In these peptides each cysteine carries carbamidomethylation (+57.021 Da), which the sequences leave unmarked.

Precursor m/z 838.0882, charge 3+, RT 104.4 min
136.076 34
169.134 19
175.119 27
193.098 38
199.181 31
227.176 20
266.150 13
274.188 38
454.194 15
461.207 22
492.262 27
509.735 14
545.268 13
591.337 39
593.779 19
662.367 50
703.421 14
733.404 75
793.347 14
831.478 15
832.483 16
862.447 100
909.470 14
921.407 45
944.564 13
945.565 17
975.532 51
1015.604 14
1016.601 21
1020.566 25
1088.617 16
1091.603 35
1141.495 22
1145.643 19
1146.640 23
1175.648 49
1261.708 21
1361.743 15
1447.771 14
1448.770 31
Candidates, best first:
1. GYPDGGLHTDQPVSLLEAAVMVSR - fairly high, 90%
Modified residues: none
Calculated monoisotopic mass: 2511.2428 Da
Mass error: -0.0 ppm
Cleavages seen: 9 of 23
Organism: Moorella thermoacetica
Peak labels:
136.076 34 immonium Y
169.134 19 unknown
175.119 27 y1
193.098 38 a2
199.181 31 LL-CO internal
227.176 20 LL internal
266.150 13 unknown
274.188 38 unknown
454.194 15 unknown
461.207 22 unknown
492.262 27 y4
509.735 14 unknown
545.268 13 unknown
591.337 39 unknown
593.779 19 unknown
662.367 50 y6
703.421 14 unknown
733.404 75 y7
793.347 14 unknown
831.478 15 unknown
832.483 16 unknown
862.447 100 y8
909.470 14 unknown
921.407 45 unknown
944.564 13 unknown
945.565 17 unknown
975.532 51 y9
1015.604 14 unknown
1016.601 21 unknown
1020.566 25 unknown
1088.617 16 y10
1091.603 35 unknown
1141.495 22 b11
1145.643 19 unknown
1146.640 23 unknown
1175.648 49 y11
1261.708 21 unknown
1361.743 15 unknown
1447.771 14 unknown
1448.770 31 unknown

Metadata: The biological source of the sample is Moorella thermoacetica ATCC 39073. Protease used: trypsin. Peptides were fragmented with HCD and the spectra were recorded on Orbitrap Fusion Lumos.